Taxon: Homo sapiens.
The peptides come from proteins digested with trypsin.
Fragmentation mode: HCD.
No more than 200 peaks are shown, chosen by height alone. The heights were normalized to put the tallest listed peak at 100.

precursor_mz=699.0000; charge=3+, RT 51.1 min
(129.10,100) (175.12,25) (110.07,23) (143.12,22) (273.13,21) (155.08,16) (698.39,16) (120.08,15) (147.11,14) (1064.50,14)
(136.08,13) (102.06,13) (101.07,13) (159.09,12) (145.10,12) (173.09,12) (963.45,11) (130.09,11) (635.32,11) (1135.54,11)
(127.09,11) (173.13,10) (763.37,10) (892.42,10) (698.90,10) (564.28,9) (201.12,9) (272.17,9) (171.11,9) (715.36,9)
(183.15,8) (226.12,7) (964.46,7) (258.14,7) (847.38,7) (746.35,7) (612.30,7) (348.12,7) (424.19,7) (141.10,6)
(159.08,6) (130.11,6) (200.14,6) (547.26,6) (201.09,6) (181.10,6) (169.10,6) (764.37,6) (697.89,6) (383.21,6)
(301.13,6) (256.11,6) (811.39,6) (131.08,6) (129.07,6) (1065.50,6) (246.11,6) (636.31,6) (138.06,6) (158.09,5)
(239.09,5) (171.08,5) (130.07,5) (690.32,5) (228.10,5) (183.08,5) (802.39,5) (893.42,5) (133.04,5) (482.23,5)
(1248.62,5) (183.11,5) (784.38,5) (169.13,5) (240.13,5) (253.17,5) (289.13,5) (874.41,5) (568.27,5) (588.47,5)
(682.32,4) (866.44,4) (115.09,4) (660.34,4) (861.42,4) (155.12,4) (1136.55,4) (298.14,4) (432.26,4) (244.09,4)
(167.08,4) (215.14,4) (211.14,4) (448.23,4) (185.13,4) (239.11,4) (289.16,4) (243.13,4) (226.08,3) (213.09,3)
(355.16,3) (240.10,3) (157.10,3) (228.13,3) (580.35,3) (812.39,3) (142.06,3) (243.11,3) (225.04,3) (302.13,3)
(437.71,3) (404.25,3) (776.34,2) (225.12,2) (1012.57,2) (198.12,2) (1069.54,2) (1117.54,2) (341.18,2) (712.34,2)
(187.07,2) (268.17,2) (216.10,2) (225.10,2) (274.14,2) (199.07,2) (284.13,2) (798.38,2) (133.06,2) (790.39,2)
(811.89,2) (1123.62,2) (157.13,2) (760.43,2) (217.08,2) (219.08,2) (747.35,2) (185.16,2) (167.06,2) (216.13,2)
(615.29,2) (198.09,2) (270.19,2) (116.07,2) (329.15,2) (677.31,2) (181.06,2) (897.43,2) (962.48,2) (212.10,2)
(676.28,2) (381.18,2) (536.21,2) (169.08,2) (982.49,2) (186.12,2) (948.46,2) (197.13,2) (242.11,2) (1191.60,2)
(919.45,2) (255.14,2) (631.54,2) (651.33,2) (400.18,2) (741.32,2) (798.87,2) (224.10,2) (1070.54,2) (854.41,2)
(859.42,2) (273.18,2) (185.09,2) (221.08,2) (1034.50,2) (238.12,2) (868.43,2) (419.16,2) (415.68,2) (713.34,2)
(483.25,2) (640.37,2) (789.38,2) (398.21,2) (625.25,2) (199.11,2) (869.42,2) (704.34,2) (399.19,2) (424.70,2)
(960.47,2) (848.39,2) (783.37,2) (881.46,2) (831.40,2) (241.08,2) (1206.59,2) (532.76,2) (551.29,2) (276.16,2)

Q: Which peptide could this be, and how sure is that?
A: NWKAM[Oxidation]EALATAEQAC[Carbamidomethyl]KEK (confidence 90%)

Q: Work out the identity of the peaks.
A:
ion	m/z
imm Q	101.07
imm E	102.06
y1-H2O	129.10
y2-NH3^2	130.07
y1-NH3	130.09
y1-H2O+i	130.11
imm C(cam)	133.04
y1	147.11
imm W	159.09
y2-H2O	258.14
a2	273.13
a2+i	274.14
y2	276.16
internal TAE-H2O	284.13
b2	301.13
internal TAE	302.13
internal AEQ	329.15
internal AM[Oxidation]E	348.12
internal AEQA	400.18
y3	404.25
b7-NH3^2	415.68
internal AM[Oxidation]EA	419.16
b7^2	424.19
b7^2+i	424.70
y7-H2O^2	437.71
y8^2	482.23
y9^2	532.76
y4-NH3	547.26
y4	564.28
y10^2	568.27
y5	635.32
y12-H2O^2	651.33
y12^2	660.34
b6-CH4SO	712.34
b6-CH4SO+i	713.34
y6-NH3	746.35
y6-NH3+i	747.35
y6	763.37
y6+i	764.37
b6	776.34
b7-CH4SO	783.37
y14-H2O^2	789.38
y14^2	798.38
y14^2+i	798.87
b7	847.38
b7+i	848.39
y7-H2O	874.41
y7	892.42
y7+i	893.42
b8	960.47
y8	963.45
y8+i	964.46
y9	1064.50
y9+i	1065.50
y10	1135.54
y10+i	1136.55
y11	1248.62

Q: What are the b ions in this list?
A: b2, b6, b7 and b8.

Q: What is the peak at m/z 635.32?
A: The ion observed at m/z 635.32 is y5. It represents the last 5 residues (ACKEK), charge 1+.

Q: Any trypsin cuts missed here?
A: The enzyme failed to cut after K3 and K16, giving a count of 2.